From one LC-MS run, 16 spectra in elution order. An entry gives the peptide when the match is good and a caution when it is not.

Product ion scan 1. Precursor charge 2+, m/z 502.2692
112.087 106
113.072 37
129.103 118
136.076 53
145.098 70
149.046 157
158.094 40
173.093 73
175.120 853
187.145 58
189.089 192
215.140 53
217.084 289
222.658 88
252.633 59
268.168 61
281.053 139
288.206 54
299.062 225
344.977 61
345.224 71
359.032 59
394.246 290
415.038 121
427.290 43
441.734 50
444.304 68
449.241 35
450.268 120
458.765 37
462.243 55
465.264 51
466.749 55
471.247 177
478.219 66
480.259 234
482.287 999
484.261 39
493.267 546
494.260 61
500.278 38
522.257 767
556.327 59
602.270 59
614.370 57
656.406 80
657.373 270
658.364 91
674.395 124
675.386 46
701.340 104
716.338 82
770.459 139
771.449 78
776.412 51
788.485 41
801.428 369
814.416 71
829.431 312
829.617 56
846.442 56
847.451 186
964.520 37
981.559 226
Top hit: ATLVDHGIR plus a sodium ion in place of a proton (+21.982 Da), site not determined
Posterior probability: 0.90
Fragment assignments: 175.120 = y1, 288.206 = y2, 345.224 = y3, 482.287 = y4, 466.749 = y8^2, 173.093 = b2, 522.257 = b5, 716.338 = b7, 829.431 = b8, 158.094 = y1-NH3, 465.264 = y4-NH3, 602.270 = y5-NH3, 701.340 = y6-NH3, 814.416 = y7-NH3, 268.168 = b3-H2O, 145.098 = a2, 494.260 = a5, 801.428 = a8, 493.267 = parent-H2O^2, 187.145 = int TL-CO, 215.140 = int TL, 112.087 = R-NH3 immonium

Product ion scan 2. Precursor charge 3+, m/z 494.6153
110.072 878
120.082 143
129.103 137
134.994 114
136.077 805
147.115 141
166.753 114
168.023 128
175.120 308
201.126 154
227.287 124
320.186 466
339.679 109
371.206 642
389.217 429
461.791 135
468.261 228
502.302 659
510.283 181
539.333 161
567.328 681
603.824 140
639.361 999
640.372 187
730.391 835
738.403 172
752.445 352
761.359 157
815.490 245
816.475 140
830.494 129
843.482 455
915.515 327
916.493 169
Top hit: RVDPVYIHLAE(+14.02)R
Posterior probability: 0.90
Fragment assignments: 175.120 = y1, 389.217 = y3, 502.302 = y4, 639.361 = y5, 320.186 = y5^2, 752.445 = y6, 915.515 = y7, 371.206 = b3, 468.261 = b4, 567.328 = b5, 730.391 = b6, 843.482 = b7, 539.333 = a5, 110.072 = H immonium, 136.077 = Y immonium

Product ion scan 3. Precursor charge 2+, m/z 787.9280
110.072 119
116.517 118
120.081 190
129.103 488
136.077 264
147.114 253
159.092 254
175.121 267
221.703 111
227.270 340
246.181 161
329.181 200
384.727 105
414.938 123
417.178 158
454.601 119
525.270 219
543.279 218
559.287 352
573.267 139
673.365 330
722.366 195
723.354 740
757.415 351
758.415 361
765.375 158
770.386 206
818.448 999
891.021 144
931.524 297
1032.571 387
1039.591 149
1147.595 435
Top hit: KAEVN(+0.98)TIPGFDGVVK
Posterior probability: 0.99
Fragment assignments: 147.114 = y1, 246.181 = y2, 818.448 = y8, 931.524 = y9, 1032.571 = y10, 1147.595 = y11, 329.181 = b3, 543.279 = b5, 757.415 = b7, 129.103 = y1-H2O, 525.270 = b5-H2O, 417.178 = int PGFD, 573.267 = int PGFDGV, 120.081 = F immonium

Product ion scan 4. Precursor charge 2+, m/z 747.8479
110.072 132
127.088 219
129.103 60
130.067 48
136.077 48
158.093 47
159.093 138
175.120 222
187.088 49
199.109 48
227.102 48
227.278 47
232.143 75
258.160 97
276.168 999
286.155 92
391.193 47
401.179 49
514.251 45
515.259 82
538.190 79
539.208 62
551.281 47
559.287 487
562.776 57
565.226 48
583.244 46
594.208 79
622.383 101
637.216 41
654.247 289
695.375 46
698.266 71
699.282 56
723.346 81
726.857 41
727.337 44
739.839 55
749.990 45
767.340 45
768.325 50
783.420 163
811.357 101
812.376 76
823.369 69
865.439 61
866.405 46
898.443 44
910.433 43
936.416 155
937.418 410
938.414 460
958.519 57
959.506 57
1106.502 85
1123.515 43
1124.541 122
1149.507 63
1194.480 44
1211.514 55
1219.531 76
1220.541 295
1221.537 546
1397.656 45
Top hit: VWDDGIIDPADTR with a sodium ion in place of a proton (+21.982 Da) (unlocalised)
Posterior probability: 0.90
Fragment assignments: 175.120 = y1, 276.168 = y2, 391.193 = y3, 559.287 = y5, 286.155 = b2, 401.179 = b3, 538.190 = b4, 936.416 = b8, 1219.531 = b11, 158.093 = y1-NH3, 258.160 = a2, 159.093 = W immonium

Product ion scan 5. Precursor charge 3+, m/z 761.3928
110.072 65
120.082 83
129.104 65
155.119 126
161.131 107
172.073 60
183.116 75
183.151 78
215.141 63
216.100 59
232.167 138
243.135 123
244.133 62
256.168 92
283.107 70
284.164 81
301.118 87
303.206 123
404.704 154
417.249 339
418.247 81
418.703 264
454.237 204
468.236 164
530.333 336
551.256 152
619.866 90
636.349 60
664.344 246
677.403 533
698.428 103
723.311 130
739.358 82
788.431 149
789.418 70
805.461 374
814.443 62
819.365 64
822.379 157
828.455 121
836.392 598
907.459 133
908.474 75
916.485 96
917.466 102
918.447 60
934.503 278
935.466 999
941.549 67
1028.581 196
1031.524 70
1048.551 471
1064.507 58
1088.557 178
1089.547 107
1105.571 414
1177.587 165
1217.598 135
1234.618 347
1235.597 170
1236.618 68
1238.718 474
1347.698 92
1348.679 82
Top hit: none found

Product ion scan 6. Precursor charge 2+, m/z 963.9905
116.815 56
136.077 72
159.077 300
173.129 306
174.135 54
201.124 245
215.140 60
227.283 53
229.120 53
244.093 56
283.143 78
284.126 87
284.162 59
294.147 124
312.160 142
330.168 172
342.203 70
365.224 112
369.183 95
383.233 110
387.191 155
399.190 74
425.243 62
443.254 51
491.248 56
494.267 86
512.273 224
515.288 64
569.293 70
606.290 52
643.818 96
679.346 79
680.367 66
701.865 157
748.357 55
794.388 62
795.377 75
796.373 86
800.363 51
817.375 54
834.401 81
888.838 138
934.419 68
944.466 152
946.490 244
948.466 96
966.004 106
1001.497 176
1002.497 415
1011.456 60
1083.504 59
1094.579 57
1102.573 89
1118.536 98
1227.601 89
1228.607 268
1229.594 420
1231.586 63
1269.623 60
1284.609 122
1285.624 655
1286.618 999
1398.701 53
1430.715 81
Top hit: TVELSIPADPANLDSE(+57.02)AK
Posterior probability: 0.30
Fragment assignments: 491.248 = y4, 1001.497 = y9, 1284.609 = y12, 201.124 = b2, 330.168 = b3, 443.254 = b4, 1094.579 = b11, 387.191 = y3-NH3, 312.160 = b3-H2O, 425.243 = b4-H2O, 512.273 = b5-H2O, 173.129 = a2, 283.143 = int PAN, 284.126 = int PAD, 342.203 = int VEL, 174.135 = a2 M+1

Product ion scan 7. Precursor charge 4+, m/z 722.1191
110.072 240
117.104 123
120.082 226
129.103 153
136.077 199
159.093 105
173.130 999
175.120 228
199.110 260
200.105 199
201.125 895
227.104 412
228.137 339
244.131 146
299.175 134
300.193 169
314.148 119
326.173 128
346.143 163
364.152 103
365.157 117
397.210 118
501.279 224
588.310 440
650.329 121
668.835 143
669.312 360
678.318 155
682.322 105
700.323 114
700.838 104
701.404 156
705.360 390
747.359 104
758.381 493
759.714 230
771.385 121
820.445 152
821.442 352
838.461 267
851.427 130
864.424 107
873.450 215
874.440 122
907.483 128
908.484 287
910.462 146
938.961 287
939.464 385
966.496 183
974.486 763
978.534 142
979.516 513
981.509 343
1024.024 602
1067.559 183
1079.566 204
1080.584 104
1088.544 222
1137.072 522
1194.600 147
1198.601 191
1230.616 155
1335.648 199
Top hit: SLVQANPEVAMD(-18.01)SIIHMTQHISPTQR
Posterior probability: 0.70
Could also be: SLVQANPEVAMDS(-18.01)IIHMTQHISPTQR (0.20)
Fragment assignments for the leading candidate: 175.120 = y1, 501.279 = y4, 588.310 = y5, 701.404 = y6, 838.461 = y7, 966.496 = y8, 1067.559 = y9, 1198.601 = y10, 1335.648 = y11, 873.450 = y15^2, 938.961 = y16^2, 974.486 = y17^2, 1024.024 = y18^2, 1088.544 = y19^2, 1137.072 = y20^2, 758.381 = y20^3, 201.125 = b2, 300.193 = b3, 820.445 = y7-H2O, 821.442 = y7-NH3, 864.424 = y15-H2O^2, 173.130 = a2, 199.110 = int PT, 200.105 = int QA, 227.104 = int PE, 228.137 = int VQ, 299.175 = int VQA, 314.148 = int QAN, 326.173 = int PEV, 397.210 = int PEVA, 110.072 = H immonium, 939.464 = y16^2 M+1

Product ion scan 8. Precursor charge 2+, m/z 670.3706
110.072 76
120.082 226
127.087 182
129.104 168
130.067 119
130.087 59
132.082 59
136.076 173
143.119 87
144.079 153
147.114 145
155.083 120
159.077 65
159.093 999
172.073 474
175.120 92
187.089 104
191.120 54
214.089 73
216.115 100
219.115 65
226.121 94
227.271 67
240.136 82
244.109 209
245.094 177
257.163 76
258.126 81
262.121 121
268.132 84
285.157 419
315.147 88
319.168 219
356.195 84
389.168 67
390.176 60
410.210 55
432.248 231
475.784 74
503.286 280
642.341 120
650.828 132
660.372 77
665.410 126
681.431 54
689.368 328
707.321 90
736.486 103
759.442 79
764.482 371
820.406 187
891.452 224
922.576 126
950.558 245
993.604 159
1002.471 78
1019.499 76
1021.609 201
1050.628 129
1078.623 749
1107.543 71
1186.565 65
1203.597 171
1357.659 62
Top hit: RIPVQAVWAGWG
Posterior probability: 0.75
Fragment assignments: 262.121 = y2, 390.176 = y4, 665.410 = b6, 764.482 = b7, 950.558 = b8, 475.784 = b8^2, 1021.609 = b9, 1078.623 = b10, 244.109 = y2-H2O, 736.486 = a7, 993.604 = a9, 1050.628 = a10, 315.147 = int WAG, 159.093 = W immonium

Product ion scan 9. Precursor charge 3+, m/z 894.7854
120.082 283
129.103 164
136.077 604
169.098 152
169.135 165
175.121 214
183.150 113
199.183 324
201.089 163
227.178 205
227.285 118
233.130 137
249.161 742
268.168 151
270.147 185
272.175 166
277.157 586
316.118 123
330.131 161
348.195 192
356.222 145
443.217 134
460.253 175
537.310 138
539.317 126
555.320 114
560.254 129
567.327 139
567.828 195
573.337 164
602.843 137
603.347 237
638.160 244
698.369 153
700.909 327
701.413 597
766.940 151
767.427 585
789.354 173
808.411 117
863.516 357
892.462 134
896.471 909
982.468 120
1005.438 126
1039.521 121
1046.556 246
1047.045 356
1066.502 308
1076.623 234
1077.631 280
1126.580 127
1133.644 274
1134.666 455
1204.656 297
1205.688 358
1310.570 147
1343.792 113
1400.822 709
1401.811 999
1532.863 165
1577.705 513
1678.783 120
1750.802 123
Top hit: IYAEDPSNNFMPVAGPLVH(+57.02)LSTPR
Posterior probability: 0.40
Fragment assignments: 175.121 = y1, 272.175 = y2, 460.253 = y4, 573.337 = y5, 767.427 = y6, 1076.623 = y9, 1133.644 = y10, 567.327 = y10^2, 602.843 = y11^2, 1400.822 = y13, 700.909 = y13^2, 277.157 = b2, 348.195 = b3, 443.217 = y4-NH3, 555.320 = y5-H2O, 249.161 = a2, 268.168 = int PVA, 316.118 = int AED, 120.082 = F immonium, 136.077 = Y immonium, 567.828 = y10^2 M+1, 1077.631 = y9 M+1

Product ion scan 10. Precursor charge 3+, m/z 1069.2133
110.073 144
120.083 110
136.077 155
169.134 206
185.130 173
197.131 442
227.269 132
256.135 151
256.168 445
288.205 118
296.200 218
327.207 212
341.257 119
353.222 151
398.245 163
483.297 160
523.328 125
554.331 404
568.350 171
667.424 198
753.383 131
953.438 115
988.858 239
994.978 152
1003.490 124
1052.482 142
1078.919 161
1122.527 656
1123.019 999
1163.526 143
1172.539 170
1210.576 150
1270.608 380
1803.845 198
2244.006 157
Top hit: AIAIAAGVPVVPGTDAPITSLHEAHEFSNTYG
Posterior probability: 0.60
Fragment assignments: 1122.527 = y21^2, 185.130 = b2, 256.168 = b3, 568.350 = b7, 667.424 = b8, 296.200 = int VPV, 327.207 = int AIAA, 353.222 = int GVPV, 110.073 = H immonium, 120.083 = F immonium, 136.077 = Y immonium, 1123.019 = y21^2 M+1

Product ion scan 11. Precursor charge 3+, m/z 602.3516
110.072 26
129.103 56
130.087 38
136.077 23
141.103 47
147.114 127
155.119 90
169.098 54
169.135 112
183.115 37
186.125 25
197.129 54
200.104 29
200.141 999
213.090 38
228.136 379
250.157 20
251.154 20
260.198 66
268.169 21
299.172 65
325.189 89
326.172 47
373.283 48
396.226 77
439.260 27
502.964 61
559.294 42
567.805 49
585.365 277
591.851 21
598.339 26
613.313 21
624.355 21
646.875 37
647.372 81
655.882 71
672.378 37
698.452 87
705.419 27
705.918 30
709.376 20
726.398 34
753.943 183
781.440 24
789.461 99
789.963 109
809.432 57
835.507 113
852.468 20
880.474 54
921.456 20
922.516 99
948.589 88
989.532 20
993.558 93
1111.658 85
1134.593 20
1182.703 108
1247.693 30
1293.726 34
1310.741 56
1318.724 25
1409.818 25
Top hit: (+57.02)-GLAPVQAYLHIPDIIK
Posterior probability: 0.70
Fragment assignments: 147.114 = y1, 260.198 = y2, 373.283 = y3, 585.365 = y5, 698.452 = y6, 835.507 = y7, 948.589 = y8, 1111.658 = y9, 1182.703 = y10, 591.851 = y10^2, 1310.741 = y11, 655.882 = y11^2, 1409.818 = y12, 705.419 = y12^2, 753.943 = y13^2, 502.964 = y13^3, 789.461 = y14^2, 228.136 = b2, 299.172 = b3, 396.226 = b4, 129.103 = y1-H2O, 130.087 = y1-NH3, 1293.726 = y11-NH3, 646.875 = y11-H2O^2, 647.372 = y11-NH3^2, 200.141 = a2, 141.103 = int AP-CO, 169.098 = int AP, 169.135 = int PV-CO, 197.129 = int PV, 200.104 = int QA, 213.090 = int PD, 251.154 = int LH, 268.169 = int APV, 325.189 = int PVQ, 326.172 = int IPD, 439.260 = int IPDI, 559.294 = int PVQAY, 672.378 = int PVQAYL, 110.072 = H immonium, 136.077 = Y immonium, 705.918 = y12^2 M+1, 789.963 = y14^2 M+1

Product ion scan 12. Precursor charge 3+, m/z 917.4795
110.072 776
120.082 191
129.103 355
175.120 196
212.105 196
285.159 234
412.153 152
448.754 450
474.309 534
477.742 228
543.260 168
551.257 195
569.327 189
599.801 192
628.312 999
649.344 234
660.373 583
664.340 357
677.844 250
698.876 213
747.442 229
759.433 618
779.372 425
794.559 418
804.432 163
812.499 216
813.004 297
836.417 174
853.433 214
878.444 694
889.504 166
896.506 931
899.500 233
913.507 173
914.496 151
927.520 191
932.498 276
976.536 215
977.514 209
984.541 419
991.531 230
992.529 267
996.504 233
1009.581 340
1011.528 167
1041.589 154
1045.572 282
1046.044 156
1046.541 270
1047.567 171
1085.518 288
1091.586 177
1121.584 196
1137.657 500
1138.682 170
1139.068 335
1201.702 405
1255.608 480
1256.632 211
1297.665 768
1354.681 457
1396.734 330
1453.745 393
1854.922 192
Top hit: (+57.02)-VQAERPDTMLGVVC(+57.02)GALHVADVSLR
Posterior probability: 0.65
Fragment assignments: 175.120 = y1, 474.309 = y4, 660.373 = y6, 759.433 = y7, 896.506 = y8, 448.754 = y8^2, 1009.581 = y9, 1137.657 = y11, 569.327 = y11^2, 1297.665 = y12, 649.344 = y12^2, 1396.734 = y13, 698.876 = y13^2, 285.159 = b2, 853.433 = b7, 477.742 = b8^2, 1085.518 = b9, 543.260 = b9^2, 599.801 = b10^2, 1255.608 = b11, 628.312 = b11^2, 1354.681 = b12, 677.844 = b12^2, 1453.745 = b13, 1854.922 = b17, 996.504 = b18^2, 1046.044 = b19^2, 1139.068 = b21^2, 1046.541 = y20-H2O^2, 129.103 = a1, 110.072 = H immonium

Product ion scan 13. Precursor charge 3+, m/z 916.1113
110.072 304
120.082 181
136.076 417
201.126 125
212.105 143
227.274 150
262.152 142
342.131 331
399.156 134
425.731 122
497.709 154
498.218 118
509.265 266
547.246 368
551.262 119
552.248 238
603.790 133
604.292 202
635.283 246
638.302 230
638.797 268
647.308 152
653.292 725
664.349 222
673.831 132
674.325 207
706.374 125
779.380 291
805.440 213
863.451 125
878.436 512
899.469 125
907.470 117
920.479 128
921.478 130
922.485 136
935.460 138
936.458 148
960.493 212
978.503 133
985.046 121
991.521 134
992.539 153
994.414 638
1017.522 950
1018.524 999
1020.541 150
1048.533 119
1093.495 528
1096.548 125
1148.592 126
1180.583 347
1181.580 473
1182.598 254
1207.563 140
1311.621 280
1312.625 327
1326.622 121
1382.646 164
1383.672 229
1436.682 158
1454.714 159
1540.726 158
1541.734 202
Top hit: HGEEVTPEDVLSAAMYPDVFAH(+57.02)FK
Posterior probability: 0.35
Fragment assignments: 706.374 = y5, 805.440 = y6, 920.479 = y7, 1017.522 = y8, 509.265 = y8^2, 1180.583 = y9, 1311.621 = y10, 1382.646 = y11, 1540.726 = y13, 552.248 = b5, 653.292 = b6, 994.414 = b9, 497.709 = b9^2, 1093.495 = b10, 547.246 = b10^2, 603.790 = b11^2, 647.308 = b12^2, 1436.682 = y12-NH3, 635.283 = b6-H2O, 638.302 = b12-H2O^2, 673.831 = b13-H2O^2, 201.126 = int VT, 342.131 = int PED, 110.072 = H immonium, 120.082 = F immonium, 136.076 = Y immonium, 921.478 = y7 M+1, 922.485 = y7 M+2, 1018.524 = y8 M+1, 1181.580 = y9 M+1, 1312.625 = y10 M+1, 1541.734 = y13 M+1

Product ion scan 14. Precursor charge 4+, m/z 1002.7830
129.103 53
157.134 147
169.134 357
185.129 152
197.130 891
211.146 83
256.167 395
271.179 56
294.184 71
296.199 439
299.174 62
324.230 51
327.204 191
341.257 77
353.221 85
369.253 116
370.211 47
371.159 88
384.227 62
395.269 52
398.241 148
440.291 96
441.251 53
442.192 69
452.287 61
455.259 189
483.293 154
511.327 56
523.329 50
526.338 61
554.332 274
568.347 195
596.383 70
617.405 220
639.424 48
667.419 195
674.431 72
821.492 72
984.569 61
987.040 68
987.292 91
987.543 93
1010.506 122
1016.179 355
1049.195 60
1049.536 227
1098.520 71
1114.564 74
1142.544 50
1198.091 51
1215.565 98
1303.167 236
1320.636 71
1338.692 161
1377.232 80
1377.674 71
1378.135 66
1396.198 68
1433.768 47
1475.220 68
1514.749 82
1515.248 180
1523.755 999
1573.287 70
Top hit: AIAIAAGVPVVPGTDAPITSLH(+57.02)EAHEFSNTYGFPIIFK
Posterior probability: 0.20
Could also be: AIAIAAGVPVVPGTDAPITSLHEAH(+57.02)EFSNTYGFPIIFK (0.20); AIAIAAGVPVVPGTDAPITSLHEAHE(+57.02)FSNTYGFPIIFK (0.15); AIAIAAGVPVVPGTDAPITSLHE(+57.02)AHEFSNTYGFPIIFK (0.15)
Fragment assignments for the leading candidate: 294.184 = y2, 617.405 = y5, 821.492 = y7, 984.569 = y8, 1433.768 = y12, 1198.091 = y20^2, 1303.167 = y22^2, 1338.692 = y23^2, 1396.198 = y24^2, 1475.220 = y26^2, 1523.755 = y27^2, 1016.179 = y27^3, 1573.287 = y28^2, 1049.195 = y28^3, 1114.564 = y30^3, 185.129 = b2, 256.167 = b3, 369.253 = b4, 440.291 = b5, 511.327 = b6, 568.347 = b7, 667.419 = b8, 129.103 = y1-H2O, 1514.749 = y27-H2O^2, 1515.248 = y27-NH3^2, 157.134 = a2, 341.257 = a4, 639.424 = a8, 169.134 = int VP-CO, 197.130 = int VP, 211.146 = int PI, 296.199 = int VPV, 299.174 = int AAGV, 324.230 = int PII, 327.204 = int AIAA, 353.221 = int GVPV, 371.159 = int PGTD, 395.269 = int VPVV, 442.192 = int PGTDA

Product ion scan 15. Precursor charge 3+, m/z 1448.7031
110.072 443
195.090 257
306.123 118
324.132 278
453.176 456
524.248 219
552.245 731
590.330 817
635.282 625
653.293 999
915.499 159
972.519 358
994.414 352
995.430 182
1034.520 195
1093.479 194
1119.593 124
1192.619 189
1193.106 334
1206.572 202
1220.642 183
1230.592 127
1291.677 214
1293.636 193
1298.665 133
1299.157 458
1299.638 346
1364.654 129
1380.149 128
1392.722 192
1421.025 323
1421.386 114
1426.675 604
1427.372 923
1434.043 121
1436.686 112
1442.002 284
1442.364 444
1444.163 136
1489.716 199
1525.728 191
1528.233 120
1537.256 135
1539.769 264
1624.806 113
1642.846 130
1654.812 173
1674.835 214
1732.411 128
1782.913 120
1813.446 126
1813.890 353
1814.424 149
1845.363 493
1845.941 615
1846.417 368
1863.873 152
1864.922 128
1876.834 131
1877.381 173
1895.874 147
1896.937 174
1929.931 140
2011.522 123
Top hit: HGEEVTPEDVLSAAM(+15.99)YPDVFAHFKDFTATFGPLDSLNTR selected as M+3
Posterior probability: 0.98
Fragment assignments: 590.330 = y5, 915.499 = y8, 972.519 = y9, 1119.593 = y10, 1220.642 = y11, 1291.677 = y12, 1392.722 = y13, 1539.769 = y14, 1654.812 = y15, 1782.913 = y16, 1192.619 = y21^2, 1298.665 = y23^2, 1624.806 = y29^2, 195.090 = b2, 324.132 = b3, 453.176 = b4, 552.245 = b5, 653.293 = b6, 994.414 = b9, 1093.479 = b10, 1206.572 = b11, 1364.654 = b13, 1525.728 = b27^2, 306.123 = b3-H2O, 635.282 = b6-H2O, 524.248 = a5, 1442.002 = parent-NH3^3, 110.072 = H immonium, 1299.157 = y23^2 M+1

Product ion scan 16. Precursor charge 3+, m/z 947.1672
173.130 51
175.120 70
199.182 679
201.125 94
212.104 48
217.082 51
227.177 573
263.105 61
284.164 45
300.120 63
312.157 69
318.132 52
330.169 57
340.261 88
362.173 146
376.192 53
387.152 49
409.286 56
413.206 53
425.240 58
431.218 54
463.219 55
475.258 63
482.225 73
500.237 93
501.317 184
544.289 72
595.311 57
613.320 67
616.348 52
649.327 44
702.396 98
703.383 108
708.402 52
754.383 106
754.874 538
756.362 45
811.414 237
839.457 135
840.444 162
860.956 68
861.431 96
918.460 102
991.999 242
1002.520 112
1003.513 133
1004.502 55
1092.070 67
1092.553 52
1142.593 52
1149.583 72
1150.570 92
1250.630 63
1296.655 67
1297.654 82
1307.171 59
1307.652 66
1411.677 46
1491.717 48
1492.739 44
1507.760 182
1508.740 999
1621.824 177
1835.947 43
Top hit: LILSETSIFDVLPNFFYHSN(+0.98)QVVR
Posterior probability: 0.95
Fragment assignments: 175.120 = y1, 501.317 = y4, 616.348 = y5, 703.383 = y6, 840.444 = y7, 1003.513 = y8, 1150.570 = y9, 1297.654 = y10, 649.327 = y10^2, 1411.677 = y11, 1508.740 = y12, 754.874 = y12^2, 1621.824 = y13, 811.414 = y13^2, 860.956 = y14^2, 1835.947 = y15, 918.460 = y15^2, 991.999 = y16^2, 1092.070 = y18^2, 1142.593 = y19^2, 1250.630 = y21^2, 1307.171 = y22^2, 227.177 = b2, 340.261 = b3, 1491.717 = y12-NH3, 409.286 = b4-H2O, 199.182 = a2, 173.130 = int LS-CO, 201.125 = int LS, 212.104 = int PN, 217.082 = int SE, 263.105 = int FD, 300.120 = int SET-H2O, 312.157 = int LSE-H2O, 318.132 = int SET, 330.169 = int LSE, 362.173 = int FDV, 376.192 = int IFD, 425.240 = int DVLP, 431.218 = int LSET, 463.219 = int SIFD, 475.258 = int IFDV

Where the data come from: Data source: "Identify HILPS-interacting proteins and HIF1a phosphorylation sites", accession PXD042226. Sample origin: Homo sapiens. Recorded for this sample: material: RNA pull-down eluate; treatment: bait: biotinylated antisense HILPS RNA (control). The peptides come from proteins digested with trypsin. The instrument in this experiment was Q Exactive; ions were fragmented by HCD.